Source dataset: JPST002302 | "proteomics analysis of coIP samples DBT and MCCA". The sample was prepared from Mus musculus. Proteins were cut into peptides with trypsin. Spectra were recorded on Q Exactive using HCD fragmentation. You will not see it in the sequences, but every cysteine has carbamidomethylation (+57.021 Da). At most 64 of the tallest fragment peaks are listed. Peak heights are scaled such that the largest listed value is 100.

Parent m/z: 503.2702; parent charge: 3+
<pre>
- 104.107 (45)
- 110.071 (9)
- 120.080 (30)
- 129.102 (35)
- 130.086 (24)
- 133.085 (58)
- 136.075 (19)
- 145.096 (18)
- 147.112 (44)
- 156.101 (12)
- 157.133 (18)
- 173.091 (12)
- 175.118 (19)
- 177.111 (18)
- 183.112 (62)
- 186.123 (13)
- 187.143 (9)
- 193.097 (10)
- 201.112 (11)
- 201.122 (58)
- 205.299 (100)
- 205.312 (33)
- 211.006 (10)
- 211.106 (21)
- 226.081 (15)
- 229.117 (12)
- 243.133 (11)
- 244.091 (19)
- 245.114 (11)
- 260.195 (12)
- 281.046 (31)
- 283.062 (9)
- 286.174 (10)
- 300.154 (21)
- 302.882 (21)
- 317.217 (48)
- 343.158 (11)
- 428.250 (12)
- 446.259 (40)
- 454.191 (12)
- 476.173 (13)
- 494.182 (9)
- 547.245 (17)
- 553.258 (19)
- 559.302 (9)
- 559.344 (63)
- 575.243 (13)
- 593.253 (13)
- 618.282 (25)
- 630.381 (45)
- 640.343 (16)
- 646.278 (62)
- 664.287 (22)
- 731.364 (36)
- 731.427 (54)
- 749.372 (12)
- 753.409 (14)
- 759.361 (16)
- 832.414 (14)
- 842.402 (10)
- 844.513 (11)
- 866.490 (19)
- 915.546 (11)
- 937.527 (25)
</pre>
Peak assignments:
147.112,y1 +K
260.195,y2 +L
317.217,y3 +G
446.259,y4 +E
559.344,y5 +L
630.381,y6 +A
731.427,y7 +T
844.513,y8 +I
915.546,y9 +A
640.343,y12++ +E[+21.9819]NV
229.117,b2 +EV
494.182,b4 +E[+21.9819]N
593.253,b5 +V
664.287,b6 +A
129.102,y1-H2O
130.086,y1-NH3
428.250,y4-H2O
211.106,b2-H2O
476.173,b4-H2O
575.243,b5-H2O
646.278,b6-H2O
759.361,b7-H2O
201.122,a2
145.096,int(TA-CO)
173.091,int(TA)
243.133,int(LE)
286.174,int(AIT)
300.154,int(LEG)
Candidate sequences:
* EVENVAITALEGLK, carrying a sodium ion in place of a proton (+21.982 Da) at an undetermined site, 0.90
Protein: Creatine kinase S-type, mitochondrial (Ckmt2, Q6P8J7)
Species: Mus musculus